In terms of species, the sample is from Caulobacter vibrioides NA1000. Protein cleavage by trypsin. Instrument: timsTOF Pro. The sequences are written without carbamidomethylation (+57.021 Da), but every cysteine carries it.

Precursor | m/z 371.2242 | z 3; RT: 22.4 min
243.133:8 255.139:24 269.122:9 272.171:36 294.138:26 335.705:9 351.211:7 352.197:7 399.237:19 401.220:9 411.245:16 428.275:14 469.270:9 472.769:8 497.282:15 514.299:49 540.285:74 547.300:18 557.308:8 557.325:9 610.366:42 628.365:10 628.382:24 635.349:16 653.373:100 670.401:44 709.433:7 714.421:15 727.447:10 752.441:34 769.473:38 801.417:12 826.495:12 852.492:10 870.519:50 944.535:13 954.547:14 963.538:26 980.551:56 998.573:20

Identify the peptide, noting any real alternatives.
LQTVLERPR [0.99]

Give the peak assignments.
243.133 -> int(LE) | 272.171 -> y2 | 335.705 -> y5++ | 399.237 -> int(LER) | 411.245 -> y3-NH3 | 428.275 -> y3 | 469.270 -> b8++ | 540.285 -> y4-NH3 | 557.308 -> y4 | 653.373 -> y5-NH3 | 670.401 -> y5 | 752.441 -> y6-NH3 | 769.473 -> y6 | 852.492 -> y7-H2O | 870.519 -> y7 | 980.551 -> y8-H2O | 998.573 -> y8

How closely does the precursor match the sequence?
The calculated value is m/z 371.2243, and the resulting error is -0.2 ppm.

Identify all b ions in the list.
b8.

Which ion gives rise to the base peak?
The peak at m/z 653.373 belongs to y5-NH3, i.e. the last 5 residues (LERPR), charge 1+ after loss of ammonia.

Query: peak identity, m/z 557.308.
m/z 557.308: y4, the last 4 residues (ERPR), charge 1+.